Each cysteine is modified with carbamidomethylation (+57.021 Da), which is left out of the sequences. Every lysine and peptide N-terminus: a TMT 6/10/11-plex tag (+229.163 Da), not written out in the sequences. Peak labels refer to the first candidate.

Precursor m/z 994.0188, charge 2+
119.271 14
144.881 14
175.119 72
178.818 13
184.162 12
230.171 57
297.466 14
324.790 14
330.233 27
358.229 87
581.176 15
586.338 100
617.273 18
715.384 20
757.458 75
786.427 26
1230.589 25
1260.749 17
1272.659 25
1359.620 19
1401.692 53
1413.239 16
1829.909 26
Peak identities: 175.119 -> y1 +R, 757.458 -> y6, 1272.659 -> y12, 1401.692 -> y13 +E, 358.229 -> b1 +Q, 586.338 -> b3 +LD, 715.384 -> b4 +E, 786.427 -> b5 +A, 1230.589 -> b10, 1359.620 -> b11 +E, 330.233 -> a1, 230.171 -> cleaved tag
ID: QLDEASGANDEIVQLR
Estimated confidence: 0.90
Next best: none close
Formula: C80[13C]4H140N23[15N]O31 | Calculated mass: 1986.0221 Da | Error: +0.5 ppm | Intensity explained: 77% | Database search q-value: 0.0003 | Precursor neutral mass: 1986.023 Da | Order not shown by the fragments: L2-D3, S6-D10, I12-L15

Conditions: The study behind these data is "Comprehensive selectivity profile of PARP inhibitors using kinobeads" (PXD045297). Derived from Homo sapiens. Experimental condition: material: lysate mix of HEK293, K-562, HepG2 cells and placenta; method: kinobeads pull-down, TMT labelled. Proteins were cut into peptides with trypsin.